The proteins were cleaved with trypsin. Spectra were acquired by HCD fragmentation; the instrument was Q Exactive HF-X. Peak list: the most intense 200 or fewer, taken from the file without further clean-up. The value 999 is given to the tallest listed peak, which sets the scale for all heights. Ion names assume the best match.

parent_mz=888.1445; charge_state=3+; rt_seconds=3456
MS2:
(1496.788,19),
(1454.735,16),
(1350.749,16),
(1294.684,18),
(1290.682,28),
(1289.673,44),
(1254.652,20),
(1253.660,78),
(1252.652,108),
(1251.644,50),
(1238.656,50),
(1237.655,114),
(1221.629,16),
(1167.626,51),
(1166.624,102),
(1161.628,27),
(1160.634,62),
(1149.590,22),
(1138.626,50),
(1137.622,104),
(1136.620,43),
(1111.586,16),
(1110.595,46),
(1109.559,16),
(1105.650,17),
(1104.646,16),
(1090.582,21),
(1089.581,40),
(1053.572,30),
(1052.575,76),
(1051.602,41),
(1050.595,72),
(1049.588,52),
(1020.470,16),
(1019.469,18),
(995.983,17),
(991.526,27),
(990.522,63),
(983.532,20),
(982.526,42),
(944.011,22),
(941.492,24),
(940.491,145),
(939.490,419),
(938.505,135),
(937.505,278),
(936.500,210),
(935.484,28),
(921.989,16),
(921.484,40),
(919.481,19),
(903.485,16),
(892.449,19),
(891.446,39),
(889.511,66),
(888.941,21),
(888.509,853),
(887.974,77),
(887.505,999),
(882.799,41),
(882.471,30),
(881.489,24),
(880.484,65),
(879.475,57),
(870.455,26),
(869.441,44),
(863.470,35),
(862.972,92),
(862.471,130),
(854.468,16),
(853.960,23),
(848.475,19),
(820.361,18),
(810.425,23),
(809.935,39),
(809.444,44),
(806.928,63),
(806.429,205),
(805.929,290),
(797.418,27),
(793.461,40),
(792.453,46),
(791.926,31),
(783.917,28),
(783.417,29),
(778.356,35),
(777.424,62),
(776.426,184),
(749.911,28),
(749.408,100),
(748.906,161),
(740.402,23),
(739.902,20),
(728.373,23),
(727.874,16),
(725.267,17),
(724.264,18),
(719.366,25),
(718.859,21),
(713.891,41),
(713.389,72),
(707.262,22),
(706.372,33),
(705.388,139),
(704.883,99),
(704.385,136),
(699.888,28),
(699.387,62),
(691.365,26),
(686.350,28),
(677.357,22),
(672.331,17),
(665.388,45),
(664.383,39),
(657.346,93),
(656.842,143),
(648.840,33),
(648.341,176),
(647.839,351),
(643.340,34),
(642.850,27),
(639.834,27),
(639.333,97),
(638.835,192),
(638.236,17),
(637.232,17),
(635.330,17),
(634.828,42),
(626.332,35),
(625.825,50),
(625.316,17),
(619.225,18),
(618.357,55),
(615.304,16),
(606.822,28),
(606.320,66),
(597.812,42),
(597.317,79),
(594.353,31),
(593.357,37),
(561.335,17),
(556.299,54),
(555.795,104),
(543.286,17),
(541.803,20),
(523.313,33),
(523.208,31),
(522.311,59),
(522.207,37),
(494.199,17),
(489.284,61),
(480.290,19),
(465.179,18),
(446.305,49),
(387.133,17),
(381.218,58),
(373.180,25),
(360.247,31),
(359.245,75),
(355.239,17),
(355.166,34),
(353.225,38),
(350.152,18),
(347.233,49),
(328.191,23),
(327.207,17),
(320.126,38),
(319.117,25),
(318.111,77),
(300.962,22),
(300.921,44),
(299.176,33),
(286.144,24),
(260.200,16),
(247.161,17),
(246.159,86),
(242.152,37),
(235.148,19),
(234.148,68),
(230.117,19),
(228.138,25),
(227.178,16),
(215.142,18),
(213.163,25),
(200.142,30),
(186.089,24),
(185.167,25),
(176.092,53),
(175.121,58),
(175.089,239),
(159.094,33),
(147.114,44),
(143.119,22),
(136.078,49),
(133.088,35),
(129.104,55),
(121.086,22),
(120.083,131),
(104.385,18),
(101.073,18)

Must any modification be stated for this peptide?
Yes, it is modified: cyclisation to pyroglutamate on the N-terminus.

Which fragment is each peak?
101.073 [Q immonium]; 129.104 [y1-H2O]; 136.078 [Y immonium]; 147.114 [y1]; 185.167 [int VL-CO]; 186.089 [int AN]; 200.142 [int NI-CO]; 213.163 [int VL]; 215.142 [y4-NH3++]; 228.138 [int NI]; 230.117 [int QT]; 234.148 [y2]; 235.148 [y2 iso1]; 242.152 [int LQ]; 299.176 [int IAN]; 328.191 [int LVD]; 347.233 [y3]; 353.225 [a4]; 381.218 [b4]; 446.305 [y4]; 480.290 [b5]; 555.795 [b10++]; 556.299 [b10++ iso1]; 561.335 [y5]; 597.317 [b11-H2O++]; 606.320 [b11++]; 606.822 [b11++ iso1]; 618.357 [y6]; 647.839 [b12-H2O++]; 648.341 [b12-H2O++ iso1]; 648.840 [b12-H2O++ iso2]; 656.842 [b12++]; 657.346 [b12++ iso1]; 704.385 [b13-H2O++]; 704.883 [b13-H2O++ iso1]; 705.388 [y7]; 713.389 [b13++]; 713.891 [b13++ iso1]; 739.902 [b14-H2O++]; 740.402 [b14-NH3++]; 748.906 [b14++]; 749.408 [b14++ iso1]; 749.911 [b14++ iso2]; 776.426 [y8]; 777.424 [y8 iso1]; 797.418 [b15-NH3++]; 805.929 [b15++]; 806.429 [b15++ iso1]; 806.928 [b15++ iso2]; 853.960 [b16-NH3++]; 854.468 [b16-NH3++ iso1]; 862.471 [b16++]; 862.972 [b16++ iso1]; 863.470 [b16++ iso2]; 869.441 [b8]; 882.471 [precursor-NH3+++]; 882.799 [precursor-NH3+++ iso1]; 921.484 [y9-H2O]; 935.484 [b17-NH3++]; 939.490 [y9]; 940.491 [y9 iso1]; 941.492 [y9 iso2]; 944.011 [b17++]; 982.526 [b9]; 983.532 [b9 iso1]; 1052.575 [y10]; 1053.572 [y10 iso1]; 1110.595 [b10]; 1149.590 [y11-NH3]; 1166.624 [y11]; 1167.626 [y11 iso1]; 1237.655 [y12]; 1238.656 [y12 iso1]; 1294.684 [b12-H2O]; 1350.749 [y13]

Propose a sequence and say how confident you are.
[-17.0265]-QGVLVDHHLQTTIANIYASGDVISK
Assignment confidence: 0.99

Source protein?
NAD(P)/FAD-dependent oxidoreductase (KIJ07_01165, A0ABS7V1U9, Leuconostoc gelidum), residues 278 to 302.